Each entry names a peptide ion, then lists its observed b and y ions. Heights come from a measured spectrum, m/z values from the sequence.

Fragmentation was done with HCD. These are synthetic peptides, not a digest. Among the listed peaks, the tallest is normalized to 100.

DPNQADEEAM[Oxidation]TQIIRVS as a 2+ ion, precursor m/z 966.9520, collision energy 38
peak 106.050 I=9 "y1+"
peak 213.087 I=93 "b2+"
peak 327.130 I=100 "b3+"
peak 361.219 I=89 "y3+"
peak 455.188 I=70 "b4+"
peak 474.303 I=84 "y4+"
peak 526.226 I=53 "b5+"
peak 587.388 I=64 "y5+"
peak 641.253 I=12 "b6+"
peak 715.446 I=64 "y6+"
peak 816.494 I=86 "y7+"
peak 899.338 I=15 "b8+"
peak 963.529 I=26 "y8+"
peak 1034.566 I=31 "y9+"
peak 1163.609 I=26 "y10+"
peak 1292.651 I=19 "y11+"
peak 1407.678 I=16 "y12+"

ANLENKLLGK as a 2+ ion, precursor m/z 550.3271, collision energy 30
peak 147.113 I=18 "y1+"
peak 204.134 I=100 "y2+"
peak 317.218 I=42 "y3+"
peak 401.245 I=1 "y7++"
peak 428.214 I=4 "b4+"
peak 430.302 I=32 "y4+"
peak 457.787 I=4 "y8++"
peak 514.809 I=39 "y9++"
peak 670.352 I=9 "b6+"
peak 672.440 I=24 "y6+"
peak 783.436 I=15 "b7+"
peak 801.483 I=4 "y7+"
peak 896.520 I=22 "b8+"
peak 953.541 I=5 "b9+"
peak 1028.610 I=4 "y9+"

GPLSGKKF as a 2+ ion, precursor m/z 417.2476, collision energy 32
peak 155.081 I=100 "b2+"
peak 166.086 I=47 "y1+"
peak 268.166 I=7 "b3+"
peak 294.181 I=31 "y2+"
peak 340.211 I=4 "y6++"
peak 355.198 I=4 "b4+"
peak 388.737 I=13 "y7++"
peak 422.276 I=5 "y3+"
peak 479.298 I=8 "y4+"
peak 566.330 I=51 "y5+"
peak 679.414 I=31 "y6+"

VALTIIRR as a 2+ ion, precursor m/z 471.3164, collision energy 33
peak 171.113 I=57 "b2+"
peak 175.119 I=100 "y1+"
peak 279.198 I=3 "y4++"
peak 284.197 I=12 "b3+"
peak 329.722 I=15 "y5++"
peak 331.220 I=7 "y2+"
peak 385.245 I=13 "b4+"
peak 386.264 I=56 "y6++"
peak 421.782 I=57 "y7++"
peak 444.304 I=17 "y3+"
peak 498.329 I=4 "b5+"
peak 557.388 I=20 "y4+"
peak 658.436 I=44 "y5+"
peak 767.514 I=24 "b7+"
peak 771.520 I=23 "y6+"
peak 842.557 I=13 "y7+"

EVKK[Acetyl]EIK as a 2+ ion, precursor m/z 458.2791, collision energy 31
peak 147.113 I=40 "y1+"
peak 229.118 I=7 "b2+"
peak 344.224 I=33 "y5++"
peak 357.213 I=4 "b3+"
peak 559.345 I=100 "y4+"
peak 656.361 I=3 "b5+"
peak 687.440 I=34 "y5+"
peak 769.445 I=6 "b6+"

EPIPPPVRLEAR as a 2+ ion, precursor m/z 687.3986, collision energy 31
peak 175.119 I=15 "y1+"
peak 227.103 I=10 "b2+"
peak 246.156 I=50 "y2+"
peak 517.809 I=90 "y9++"
peak 574.351 I=5 "y10++"
peak 622.877 I=100 "y11++"
peak 937.558 I=5 "y8+"
peak 1034.611 I=20 "y9+"
peak 1128.641 I=20 "b10+"

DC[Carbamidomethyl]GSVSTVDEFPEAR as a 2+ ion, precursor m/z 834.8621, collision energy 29
peak 175.119 I=8 "y1+"
peak 246.156 I=19 "y2+"
peak 276.065 I=32 "b2+"
peak 333.086 I=14 "b3+"
peak 375.199 I=1 "y3+"
peak 420.118 I=16 "b4+"
peak 472.251 I=44 "y4+"
peak 519.187 I=5 "b5+"
peak 606.219 I=3 "b6+"
peak 619.320 I=29 "y5+"
peak 748.362 I=30 "y6+"
peak 863.389 I=47 "y7+"
peak 962.458 I=31 "y8+"
peak 1063.505 I=33 "y9+"
peak 1150.537 I=100 "y10+"
peak 1249.606 I=24 "y11+"
peak 1336.638 I=10 "y12+"
peak 1393.659 I=21 "y13+"

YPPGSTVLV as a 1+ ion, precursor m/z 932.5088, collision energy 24
peak 261.123 I=15 "b2+"
peak 415.198 I=4 "b4+"
peak 502.230 I=11 "b5+"
peak 603.277 I=13 "b6+"
peak 672.393 I=37 "y7+"
peak 702.346 I=88 "b7+"
peak 769.445 I=47 "y8+"
peak 815.430 I=100 "b8+"

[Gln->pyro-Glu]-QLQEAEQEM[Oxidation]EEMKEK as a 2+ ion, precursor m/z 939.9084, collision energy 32
peak 147.113 I=11 "y1+"
peak 225.123 I=16 "b2+"
peak 276.155 I=15 "y2+"
peak 353.182 I=100 "b3+"
peak 404.250 I=21 "y3+"
peak 482.225 I=63 "b4+"
peak 535.291 I=20 "y4+"
peak 553.262 I=27 "b5+"
peak 599.260 I=3 "y9++"
peak 663.781 I=2 "y10++"
peak 664.333 I=13 "y5+"
peak 682.304 I=8 "b6+"
peak 699.300 I=8 "y11++"
peak 763.821 I=3 "y12++"
peak 793.376 I=11 "y6+"
peak 827.850 I=3 "y13++"
peak 940.411 I=53 "y7+"
peak 1069.454 I=12 "y8+"
peak 1197.513 I=14 "y9+"
peak 1326.555 I=14 "y10+"
peak 1397.592 I=13 "y11+"
peak 1526.635 I=6 "y12+"